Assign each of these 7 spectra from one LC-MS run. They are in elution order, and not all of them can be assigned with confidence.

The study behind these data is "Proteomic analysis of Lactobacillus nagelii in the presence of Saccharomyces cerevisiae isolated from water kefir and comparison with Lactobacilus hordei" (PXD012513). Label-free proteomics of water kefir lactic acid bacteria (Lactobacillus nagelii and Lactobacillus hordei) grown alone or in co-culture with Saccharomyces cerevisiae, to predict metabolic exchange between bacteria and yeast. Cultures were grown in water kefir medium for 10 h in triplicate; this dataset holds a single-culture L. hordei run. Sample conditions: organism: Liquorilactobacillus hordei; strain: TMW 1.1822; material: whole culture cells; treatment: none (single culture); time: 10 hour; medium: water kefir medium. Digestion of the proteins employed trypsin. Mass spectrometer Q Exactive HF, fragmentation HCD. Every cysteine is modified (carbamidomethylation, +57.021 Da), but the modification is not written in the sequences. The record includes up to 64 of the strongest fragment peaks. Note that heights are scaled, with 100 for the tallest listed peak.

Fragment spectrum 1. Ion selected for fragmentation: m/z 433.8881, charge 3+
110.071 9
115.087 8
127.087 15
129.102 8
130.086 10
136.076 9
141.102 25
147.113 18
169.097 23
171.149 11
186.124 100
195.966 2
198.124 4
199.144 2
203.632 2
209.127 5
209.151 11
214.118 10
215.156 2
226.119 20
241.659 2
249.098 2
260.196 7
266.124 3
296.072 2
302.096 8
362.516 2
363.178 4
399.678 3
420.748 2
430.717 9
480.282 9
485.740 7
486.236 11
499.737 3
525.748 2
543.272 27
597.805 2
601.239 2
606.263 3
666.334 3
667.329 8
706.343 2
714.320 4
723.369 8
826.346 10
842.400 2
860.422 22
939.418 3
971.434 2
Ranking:
#1 NVPQHQDGYIK selected as M+1 (99%)
Mods: none; Elemental formula: C57H87N17O18; Theoretical neutral mass: 1297.6415 Da; Neutral mass: 1298.642 Da (M+1 peak); Stretches of unproven order: N1-V2, P3-Q4, Q6-D7, G8-Y9
Peak assignments: 110.071 imm. H | 129.102 y1-H2O | 130.086 y1-NH3 | 136.076 imm. Y | 147.113 y1 | 186.124 a2 | 198.124 internal PQ-CO | 214.118 b2 | 226.119 internal PQ | 260.196 y2 | 266.124 internal QH | 362.516 y9(3+) | 363.178 internal PQH | 430.717 y7(2+) | 480.282 y4 | 485.740 y8-H2O(2+) | 486.236 y8-NH3(2+) | 543.272 y9(2+) | 606.263 internal PQHQD | 706.343 y6-NH3 | 723.369 y6 | 860.422 y7

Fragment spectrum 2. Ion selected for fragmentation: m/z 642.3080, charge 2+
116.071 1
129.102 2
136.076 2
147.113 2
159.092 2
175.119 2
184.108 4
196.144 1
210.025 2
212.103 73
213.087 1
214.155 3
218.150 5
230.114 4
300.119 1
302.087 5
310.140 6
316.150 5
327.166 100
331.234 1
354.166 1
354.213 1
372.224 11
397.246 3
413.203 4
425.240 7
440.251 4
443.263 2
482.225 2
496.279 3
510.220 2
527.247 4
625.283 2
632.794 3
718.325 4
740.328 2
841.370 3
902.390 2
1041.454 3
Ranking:
#1 QIAETTSDFDR selected as M+1 (45%)
#2 none of these (55%)
Neutral mass: 1282.601 Da (M+1 peak)
Peak assignments: 175.119 y1 | 214.155 a2 | 632.794 prec-H2O(2+) | 740.328 y6 | 841.370 y7 | 1041.454 y9

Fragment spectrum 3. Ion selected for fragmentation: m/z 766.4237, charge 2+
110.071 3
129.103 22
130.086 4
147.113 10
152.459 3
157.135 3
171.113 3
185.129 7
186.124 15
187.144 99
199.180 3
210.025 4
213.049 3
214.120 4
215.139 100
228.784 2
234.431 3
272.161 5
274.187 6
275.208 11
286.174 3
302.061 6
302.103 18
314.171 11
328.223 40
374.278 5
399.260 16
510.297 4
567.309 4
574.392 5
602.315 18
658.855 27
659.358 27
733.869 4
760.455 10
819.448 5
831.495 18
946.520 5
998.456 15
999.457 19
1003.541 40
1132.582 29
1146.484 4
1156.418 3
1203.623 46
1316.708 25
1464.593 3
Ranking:
#1 TIIAEGDAGESIVKK selected as M+1 (99%)
Mods: none; Elemental formula: C66H115N17O24; Theoretical neutral mass: 1529.8301 Da; Neutral mass: 1530.833 Da (M+1 peak); Stretches of unproven order: T1-I2, G9-E10, S11-I12
Peak assignments: 129.103 y1-H2O | 130.086 y1-NH3 | 147.113 y1 | 157.135 internal IA-CO | 185.129 internal IA | 187.144 a2 | 215.139 b2 | 275.208 y2 | 314.171 internal IAE | 328.223 b3 | 374.278 y3 | 399.260 b4 | 510.297 b5-H2O | 567.309 b6-H2O | 574.392 y5 | 602.315 y12(2+) | 658.855 y13(2+) | 659.358 y13(2+)+i | 760.455 y7 | 831.495 y8 | 946.520 y9 | 1003.541 y10 | 1132.582 y11 | 1203.623 y12 | 1316.708 y13

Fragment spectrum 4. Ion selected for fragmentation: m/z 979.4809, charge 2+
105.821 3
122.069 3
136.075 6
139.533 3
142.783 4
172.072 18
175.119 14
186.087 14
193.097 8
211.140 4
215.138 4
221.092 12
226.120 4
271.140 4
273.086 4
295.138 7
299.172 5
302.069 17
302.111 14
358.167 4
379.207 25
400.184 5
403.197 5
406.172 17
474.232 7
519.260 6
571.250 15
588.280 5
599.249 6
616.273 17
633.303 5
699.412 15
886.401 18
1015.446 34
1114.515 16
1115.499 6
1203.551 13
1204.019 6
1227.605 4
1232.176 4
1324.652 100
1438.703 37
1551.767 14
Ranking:
#1 GYGQLNPLVEYQTDGFR selected as M+1 (99%)
Mods: none; Elemental formula: C88H129N23O28; Theoretical neutral mass: 1955.9377 Da; Neutral mass: 1956.947 Da (M+1 peak); Stretches of unproven order: G1-Y2, G3-Q4, Y11-D14, G15-F16
Peak assignments: 136.075 imm. Y | 175.119 y1 | 186.087 internal GQ | 193.097 a2 | 221.092 b2 | 299.172 internal GQL | 379.207 y3 | 406.172 b4 | 519.260 b5 | 616.273 b6-NH3 | 633.303 b6 | 886.401 y7 | 1015.446 y8 | 1114.515 y9 | 1227.605 y10 | 1324.652 y11 | 1438.703 y12 | 1551.767 y13

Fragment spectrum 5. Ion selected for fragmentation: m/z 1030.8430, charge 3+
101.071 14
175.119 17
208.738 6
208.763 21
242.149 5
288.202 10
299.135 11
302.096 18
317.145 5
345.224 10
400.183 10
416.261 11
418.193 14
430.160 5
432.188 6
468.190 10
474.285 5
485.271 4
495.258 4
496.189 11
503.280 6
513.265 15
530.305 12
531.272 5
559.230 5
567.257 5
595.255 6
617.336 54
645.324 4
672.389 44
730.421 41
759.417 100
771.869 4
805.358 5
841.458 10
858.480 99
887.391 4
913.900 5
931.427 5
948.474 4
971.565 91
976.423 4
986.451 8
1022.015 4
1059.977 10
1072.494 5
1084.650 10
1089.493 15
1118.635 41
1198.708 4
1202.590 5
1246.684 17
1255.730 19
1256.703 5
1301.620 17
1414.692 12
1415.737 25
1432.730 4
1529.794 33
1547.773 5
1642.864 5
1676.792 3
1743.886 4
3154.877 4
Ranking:
#1 AGM[Oxidation]GYVGAAHLQELQDDAQFIQISNAGLR selected as M+1 (99%)
Mods: oxidation on M3; Elemental formula: C133H209N39O44S; Theoretical neutral mass: 3088.5036 Da; Neutral mass: 3089.507 Da (M+1 peak); Stretches of unproven order: A1-Y5, G7-H10, L11-L14, D17-A18
Peak assignments: 101.071 a2 | 175.119 y1 | 242.149 internal LQ | 288.202 y2 | 302.096 internal DDA | 345.224 y3 | 416.261 y4 | 430.160 internal QDDA | 432.188 b5-CH4SO | 468.190 a5 | 496.189 b5 | 530.305 y5 | 567.257 a6 | 595.255 b6 | 617.336 y6 | 730.421 y7 | 771.869 b15(2+) | 841.458 y8-NH3 | 858.480 y8 | 913.900 b18-NH3(2+) | 931.427 b10 | 971.565 y9 | 986.451 b19(2+) | 1059.977 b20(2+) | 1118.635 y10 | 1246.684 y11 | 1414.692 b14 | 1415.737 y13-NH3 | 1432.730 y13 | 1529.794 y14-H2O | 1547.773 y14

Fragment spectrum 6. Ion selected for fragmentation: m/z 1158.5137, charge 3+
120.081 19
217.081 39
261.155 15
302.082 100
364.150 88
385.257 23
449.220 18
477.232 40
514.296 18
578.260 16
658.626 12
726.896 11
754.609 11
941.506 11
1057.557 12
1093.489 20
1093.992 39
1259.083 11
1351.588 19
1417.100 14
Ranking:
#1 SEFLYMDASELPSEDDQFEAYKQAVEGMGGK selected as M+2 (30%)
#2 SEFLYMDASELPSEDDQFEAYKQ[Deamidated]AVEGMGGK selected as M+1 (15%)
#3 SEFLYMDASELPSEDDQ[Deamidated]FEAYKQAVEGMGGK selected as M+1 (15%)
#4 none of these (40%)
Neutral mass: 3472.519 Da (M+2 peak)
Peak assignments, taking the likeliest candidate: 120.081 imm. F | 217.081 b2 | 261.155 y3 | 364.150 b3 | 449.220 y5 | 477.232 b4 | 578.260 y6 | 1093.489 y20(2+) | 1093.992 y20(2+)+i

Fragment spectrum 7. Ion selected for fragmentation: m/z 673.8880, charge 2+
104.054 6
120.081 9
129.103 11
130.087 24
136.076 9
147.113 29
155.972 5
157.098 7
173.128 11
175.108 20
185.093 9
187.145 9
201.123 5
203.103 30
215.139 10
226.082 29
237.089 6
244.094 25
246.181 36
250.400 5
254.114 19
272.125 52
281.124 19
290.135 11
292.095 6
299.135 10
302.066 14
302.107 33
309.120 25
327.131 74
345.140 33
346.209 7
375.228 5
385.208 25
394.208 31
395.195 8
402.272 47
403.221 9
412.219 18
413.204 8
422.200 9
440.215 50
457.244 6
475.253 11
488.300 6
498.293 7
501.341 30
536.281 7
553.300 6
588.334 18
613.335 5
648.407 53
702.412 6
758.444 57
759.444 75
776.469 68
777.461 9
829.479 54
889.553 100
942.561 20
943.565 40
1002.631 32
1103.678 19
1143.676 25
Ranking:
#1 TTSLLAGILEQAK selected as M+2 (90%)
Mods: none; Elemental formula: C59H105N15O20; Theoretical neutral mass: 1343.7660 Da; Neutral mass: 1345.761 Da (M+2 peak); Stretches of unproven order: G7-I8, Q11-A12
Peak assignments: 129.103 y1-H2O | 130.087 y1-NH3 | 147.113 y1 | 175.108 a2 | 185.093 b2-H2O | 201.123 y2-NH3 | 203.103 b2 | 272.125 b3-H2O | 290.135 b3 | 346.209 y3 | 385.208 b4-H2O | 403.221 b4 | 457.244 y4-H2O | 475.253 y4 | 498.293 b5-H2O | 588.334 y5 | 758.444 y7 | 759.444 y7+i | 829.479 y8 | 942.561 y9 | 943.565 y9+i